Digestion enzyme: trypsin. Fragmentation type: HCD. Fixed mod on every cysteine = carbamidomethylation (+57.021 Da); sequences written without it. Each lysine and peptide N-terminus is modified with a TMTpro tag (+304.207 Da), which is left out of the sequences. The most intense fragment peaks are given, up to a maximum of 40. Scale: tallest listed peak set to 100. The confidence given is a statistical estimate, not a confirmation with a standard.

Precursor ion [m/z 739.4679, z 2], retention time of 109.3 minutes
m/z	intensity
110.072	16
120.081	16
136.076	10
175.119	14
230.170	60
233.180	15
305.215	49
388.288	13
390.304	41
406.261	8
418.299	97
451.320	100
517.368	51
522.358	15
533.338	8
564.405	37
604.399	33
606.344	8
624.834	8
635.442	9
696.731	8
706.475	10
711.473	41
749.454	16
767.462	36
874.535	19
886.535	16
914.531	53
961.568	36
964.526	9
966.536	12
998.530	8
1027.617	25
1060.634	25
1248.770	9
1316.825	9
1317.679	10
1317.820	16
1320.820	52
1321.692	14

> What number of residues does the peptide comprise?
7 residues in total.

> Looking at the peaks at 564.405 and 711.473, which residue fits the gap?
gap=147.068; residue=phenylalanine (F); residue mass=147.068

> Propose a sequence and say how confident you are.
{"LVSYFIK": "near certain, 99%"}

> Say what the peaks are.
y1 at 451.320; b1 at 418.299; b5 at 914.531; b2 at 517.368; intact tag at 305.215; y3 at 711.473; a1 at 390.304; y2 at 564.405; y5 at 961.568; b4 at 767.462; b3 at 604.399; b6 at 1027.617; y6 at 1060.634; y4 at 874.535; a5 at 886.535; imm. F at 120.081; b4-H2O at 749.454; imm. Y at 136.076

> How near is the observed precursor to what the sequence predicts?
Calculated m/z 739.4673 implies an error of +0.8 ppm.

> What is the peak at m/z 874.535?
At m/z 874.535: y4, corresponding to the last 4 residues (YFIK), charge 1+.

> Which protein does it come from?
Uridine phosphorylase 1 (UPP1, Q16831, Homo sapiens), residues 298 to 304.